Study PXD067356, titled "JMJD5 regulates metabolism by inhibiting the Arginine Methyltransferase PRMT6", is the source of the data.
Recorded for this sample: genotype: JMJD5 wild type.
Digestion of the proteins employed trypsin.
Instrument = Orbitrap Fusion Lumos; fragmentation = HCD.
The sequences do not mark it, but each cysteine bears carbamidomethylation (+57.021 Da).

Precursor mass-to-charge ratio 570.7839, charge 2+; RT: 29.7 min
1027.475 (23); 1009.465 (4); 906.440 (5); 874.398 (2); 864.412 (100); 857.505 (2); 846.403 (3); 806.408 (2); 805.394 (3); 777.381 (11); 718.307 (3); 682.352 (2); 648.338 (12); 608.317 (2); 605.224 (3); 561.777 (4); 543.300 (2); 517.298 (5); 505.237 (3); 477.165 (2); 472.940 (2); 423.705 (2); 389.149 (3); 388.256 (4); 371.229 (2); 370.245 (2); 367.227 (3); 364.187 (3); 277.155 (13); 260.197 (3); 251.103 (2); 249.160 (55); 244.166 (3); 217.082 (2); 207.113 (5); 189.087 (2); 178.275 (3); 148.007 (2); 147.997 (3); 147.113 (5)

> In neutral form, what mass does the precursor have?
(m/z − 1.00728) × 2 = 1139.553 Da.

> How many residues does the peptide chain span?
The peptide is 9 residues long.

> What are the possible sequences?
LYSEMEQLK
Reliability: 99%

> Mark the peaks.
y1+ 147.113, internal SE-CO 189.087, internal SE 217.082, a2+ 249.160, internal YS 251.103, y2+ 260.197, b2+ 277.155, b3+ 364.187, y3-H2O+ 370.245, y3-NH3+ 371.229, y3+ 388.256, internal MEQ 389.149, y7-H2O++ 423.705, internal SEME 477.165, y8-H2O++ 505.237, y4+ 517.298, p-H2O++ 561.777, y5+ 648.338, y6+ 777.381, y7-H2O+ 846.403, y7+ 864.412, y8-H2O+ 1009.465, y8+ 1027.475

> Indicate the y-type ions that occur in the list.
y1, y2, y3, y4, y5, y6, y7 and y8.

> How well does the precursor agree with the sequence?
By calculation the m/z is 570.7839, which means an error of 0.0 ppm.

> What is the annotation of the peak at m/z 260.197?
The ion observed at m/z 260.197 is y2+. It represents the last 2 residues (LK), charge 1+.

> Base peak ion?
mz=864.412; ion=y7+; description=the last 7 residues (SEMEQLK), charge 1+